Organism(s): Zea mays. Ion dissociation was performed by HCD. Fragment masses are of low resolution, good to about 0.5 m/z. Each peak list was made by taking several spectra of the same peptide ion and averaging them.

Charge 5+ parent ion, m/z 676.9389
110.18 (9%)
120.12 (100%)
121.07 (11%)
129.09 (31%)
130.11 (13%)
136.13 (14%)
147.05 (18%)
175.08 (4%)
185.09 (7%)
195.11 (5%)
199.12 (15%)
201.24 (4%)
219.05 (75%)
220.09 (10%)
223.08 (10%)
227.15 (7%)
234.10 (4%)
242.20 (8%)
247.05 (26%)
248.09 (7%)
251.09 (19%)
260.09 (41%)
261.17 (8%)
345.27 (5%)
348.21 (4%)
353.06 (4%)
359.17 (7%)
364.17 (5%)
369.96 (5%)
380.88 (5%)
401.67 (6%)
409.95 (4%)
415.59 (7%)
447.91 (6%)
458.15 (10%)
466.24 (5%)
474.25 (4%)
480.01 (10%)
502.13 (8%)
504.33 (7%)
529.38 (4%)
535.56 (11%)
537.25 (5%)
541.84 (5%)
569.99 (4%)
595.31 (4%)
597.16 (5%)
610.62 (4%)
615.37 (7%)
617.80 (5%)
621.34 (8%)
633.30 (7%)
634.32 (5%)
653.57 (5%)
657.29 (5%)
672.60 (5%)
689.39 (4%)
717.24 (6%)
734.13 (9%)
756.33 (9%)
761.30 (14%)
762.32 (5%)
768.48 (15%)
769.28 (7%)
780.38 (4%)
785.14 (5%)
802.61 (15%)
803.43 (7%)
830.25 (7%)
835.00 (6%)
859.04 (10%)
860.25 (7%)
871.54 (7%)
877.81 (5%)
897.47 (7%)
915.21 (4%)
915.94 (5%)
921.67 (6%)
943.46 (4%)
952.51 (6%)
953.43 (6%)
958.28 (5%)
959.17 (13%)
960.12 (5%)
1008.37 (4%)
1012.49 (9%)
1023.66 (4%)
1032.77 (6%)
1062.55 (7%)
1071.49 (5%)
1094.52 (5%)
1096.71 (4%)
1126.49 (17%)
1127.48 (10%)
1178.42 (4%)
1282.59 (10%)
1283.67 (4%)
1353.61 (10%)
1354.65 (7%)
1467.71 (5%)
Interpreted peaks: y1 +K (147.05), y2 +L (260.09), y4 +ED (504.33), y5 +E (633.30), y6 +K (761.30), y9 +DSV (1062.55), y11 +GY (1282.59), y12 +A (1353.61), y13(2+) +L (734.13), y14(2+) +H (802.61), y15(2+) +L (859.04), y19(2+) (1096.71), y26(2+) (1467.71), b2 +FV (247.05), y1-H2O (129.09), a2 (219.05), imm(H) (110.18), imm(F) (120.12), imm(Y) (136.13), y6 iso1 (762.32), y11 iso1 (1283.67), y12 iso1 (1354.65)
Candidate sequences: {"FVLSAGHGC(+57.02)M(+15.99)LQYALLHLAGYDSVKEEDLK": "almost certain, 99%"}
Modifications: carbamidomethylation on C9 and oxidation on M10; Monoisotopic mass: 3379.6581 Da; Share of listed intensity explained: 45%; Backbone bonds with an ion: 14 of 29; Protein: Transketolase, chloroplastic (Q7SIC9); Species: Zea mays